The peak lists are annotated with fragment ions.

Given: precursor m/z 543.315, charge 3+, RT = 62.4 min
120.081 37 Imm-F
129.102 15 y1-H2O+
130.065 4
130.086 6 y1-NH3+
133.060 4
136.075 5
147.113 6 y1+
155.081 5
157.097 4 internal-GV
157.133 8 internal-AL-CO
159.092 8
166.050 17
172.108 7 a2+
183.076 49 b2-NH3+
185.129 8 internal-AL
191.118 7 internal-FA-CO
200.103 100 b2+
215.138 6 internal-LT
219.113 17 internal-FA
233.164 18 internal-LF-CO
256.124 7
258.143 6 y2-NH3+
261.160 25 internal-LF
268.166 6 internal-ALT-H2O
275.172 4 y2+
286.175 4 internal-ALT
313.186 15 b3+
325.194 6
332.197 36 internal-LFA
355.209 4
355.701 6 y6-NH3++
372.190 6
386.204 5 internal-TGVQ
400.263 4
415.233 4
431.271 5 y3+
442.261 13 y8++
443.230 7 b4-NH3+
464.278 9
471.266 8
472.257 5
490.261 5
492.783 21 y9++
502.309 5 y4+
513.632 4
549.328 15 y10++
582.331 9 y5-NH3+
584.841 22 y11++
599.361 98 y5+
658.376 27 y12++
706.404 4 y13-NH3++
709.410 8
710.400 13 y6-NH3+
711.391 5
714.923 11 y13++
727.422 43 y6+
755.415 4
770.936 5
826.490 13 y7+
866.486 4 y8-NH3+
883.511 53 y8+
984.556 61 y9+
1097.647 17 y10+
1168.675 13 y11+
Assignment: AQLFALTGVQPARQK, secure
Source protein: Ubiquitin carboxyl-terminal hydrolase 14 (USP14, P54578); Measured neutral mass: 1626.923 Da; Order not shown by the fragments: A1-Q2

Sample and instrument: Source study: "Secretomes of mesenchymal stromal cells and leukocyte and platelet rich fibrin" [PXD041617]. The specimen is from Homo sapiens. Sample details: material: L-PRF conditioned medium; extract: conditioned medium, 3 kDa ultrafiltration. Peptides were generated by digestion with trypsin. Fragmentation: HCD; instrument: LTQ Orbitrap Elite.